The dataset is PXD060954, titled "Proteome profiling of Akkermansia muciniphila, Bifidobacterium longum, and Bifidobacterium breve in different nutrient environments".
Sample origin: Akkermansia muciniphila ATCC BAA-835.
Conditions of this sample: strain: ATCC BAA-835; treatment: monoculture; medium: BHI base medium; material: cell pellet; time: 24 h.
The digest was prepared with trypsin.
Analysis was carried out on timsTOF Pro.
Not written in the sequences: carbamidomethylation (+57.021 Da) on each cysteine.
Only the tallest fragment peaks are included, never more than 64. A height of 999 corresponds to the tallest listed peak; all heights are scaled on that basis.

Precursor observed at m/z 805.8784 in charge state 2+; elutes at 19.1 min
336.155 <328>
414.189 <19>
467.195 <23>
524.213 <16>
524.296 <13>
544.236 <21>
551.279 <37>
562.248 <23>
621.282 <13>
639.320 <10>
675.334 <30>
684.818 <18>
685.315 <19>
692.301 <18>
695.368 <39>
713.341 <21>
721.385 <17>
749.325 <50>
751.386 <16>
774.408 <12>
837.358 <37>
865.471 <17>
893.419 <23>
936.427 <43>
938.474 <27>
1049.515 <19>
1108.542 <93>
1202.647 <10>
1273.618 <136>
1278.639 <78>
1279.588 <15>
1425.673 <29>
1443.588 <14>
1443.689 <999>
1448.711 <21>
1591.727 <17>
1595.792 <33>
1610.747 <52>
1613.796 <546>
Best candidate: ELW(kyn)EIVDTSEETR
Chance of being right: 0.40
Lower-ranked matches: another sequence or form (0.60)
Observed mass: 1609.742 Da
Annotation:
b4-H2O: 544.236
b4: 562.248
y5: 621.282
b5: 675.334
y11²⁺: 684.818
y11²⁺ 13C: 685.315
b6: 774.408
y7: 837.358
y8: 936.427
y9: 1049.515
precursor: 1610.747